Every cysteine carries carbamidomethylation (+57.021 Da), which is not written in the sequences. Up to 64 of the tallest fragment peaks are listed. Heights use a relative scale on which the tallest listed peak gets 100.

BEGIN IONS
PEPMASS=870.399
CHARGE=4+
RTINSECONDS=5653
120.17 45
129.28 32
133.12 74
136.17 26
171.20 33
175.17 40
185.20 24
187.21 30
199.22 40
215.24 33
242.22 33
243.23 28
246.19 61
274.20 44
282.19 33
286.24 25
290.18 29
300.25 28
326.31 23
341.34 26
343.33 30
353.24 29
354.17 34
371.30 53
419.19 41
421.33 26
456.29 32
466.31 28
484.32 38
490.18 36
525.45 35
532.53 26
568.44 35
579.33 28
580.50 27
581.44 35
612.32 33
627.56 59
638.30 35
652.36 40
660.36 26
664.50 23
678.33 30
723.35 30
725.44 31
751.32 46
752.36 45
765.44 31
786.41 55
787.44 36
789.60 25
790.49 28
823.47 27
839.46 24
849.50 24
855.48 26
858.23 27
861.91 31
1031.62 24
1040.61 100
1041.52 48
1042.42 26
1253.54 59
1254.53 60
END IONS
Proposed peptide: CIFCGLCEEACPTTAIQLTPDFELGEYKR
Chance of being right: 99%
Lower-ranked matches: none found
Theoretical neutral mass: 3477.5713 Da
Backbone bonds with an ion: 10 of 28
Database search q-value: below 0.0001
Measured neutral mass: 3477.567 Da
Order not shown by the fragments: C1-I2, C7-T19, P20-E23, G25-E26, Y27-K28
Peak annotations: 133.12 = a1, 246.19 = a2, 1253.54 = y10, 751.32 = b6, 120.17 = imm F, 274.20 = b2, 652.36 = y5, 175.17 = y1, 581.44 = b4, 638.30 = b5, 765.44 = y6, 466.31 = y3, 421.33 = b3, 136.17 = imm Y, 286.24 = y2-NH3

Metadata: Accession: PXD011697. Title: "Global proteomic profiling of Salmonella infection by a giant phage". The sample under study is from Salmonella phage SPN3US. Sample conditions: material: cells; medium: M9CA medium with glucose. enzyme=trypsin. Data acquired on Orbitrap Fusion Lumos. Fragment m/z values are accurate only to about 0.5.